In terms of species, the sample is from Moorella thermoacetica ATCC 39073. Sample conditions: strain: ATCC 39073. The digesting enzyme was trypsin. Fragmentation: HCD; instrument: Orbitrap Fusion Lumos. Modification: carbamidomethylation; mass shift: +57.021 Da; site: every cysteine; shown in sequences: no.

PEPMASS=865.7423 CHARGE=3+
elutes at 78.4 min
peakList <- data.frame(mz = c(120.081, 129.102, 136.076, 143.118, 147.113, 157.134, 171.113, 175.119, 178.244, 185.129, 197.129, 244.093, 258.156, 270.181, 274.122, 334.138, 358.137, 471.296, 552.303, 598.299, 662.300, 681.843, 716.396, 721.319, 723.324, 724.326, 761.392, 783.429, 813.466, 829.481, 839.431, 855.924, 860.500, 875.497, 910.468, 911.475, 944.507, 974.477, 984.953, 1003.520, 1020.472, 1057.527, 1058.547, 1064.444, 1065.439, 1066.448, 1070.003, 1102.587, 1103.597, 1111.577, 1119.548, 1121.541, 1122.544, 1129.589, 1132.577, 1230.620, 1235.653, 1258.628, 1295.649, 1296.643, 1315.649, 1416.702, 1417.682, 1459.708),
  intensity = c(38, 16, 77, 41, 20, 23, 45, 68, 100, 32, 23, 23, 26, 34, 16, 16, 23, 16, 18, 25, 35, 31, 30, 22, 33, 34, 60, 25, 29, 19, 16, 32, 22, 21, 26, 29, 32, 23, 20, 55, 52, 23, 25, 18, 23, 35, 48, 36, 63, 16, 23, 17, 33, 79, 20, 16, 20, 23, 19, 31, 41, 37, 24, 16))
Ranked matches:
- DGGQVVAEESFNSGDQDFRPALTR | very likely
Mods: none | Chemical formula: C109H167N33O41 | Error: +2.1 ppm | Explained intensity: 27% | Bond coverage: 9 of 23 | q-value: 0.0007 | Order not fixed by the main ion series: D1-Q4, S10-N12, S13-D15, Q16-D17, F18-T23
Peaks accounted for:
ion	m/z
imm F	120.081
y1	175.119
y2-H2O	258.156
internal VVA	270.181
b4	358.137
y9(2+)	552.303
y12(2+)	681.843
y15(2+)	855.924
y7	860.500
y17(2+)	984.953
y18(2+)	1020.472
y19(2+)	1070.003
y9	1103.597
y20(2+)	1119.548
y11-NH3	1258.628
y13-NH3	1459.708
Further peaks fit a co-eluting peptide: LAETGEGQDLAEVLER (2+), giving b2 185.129, y6 716.396, y7 829.481, y8 944.507, y10 1129.589, y12 1315.649, y13 1416.702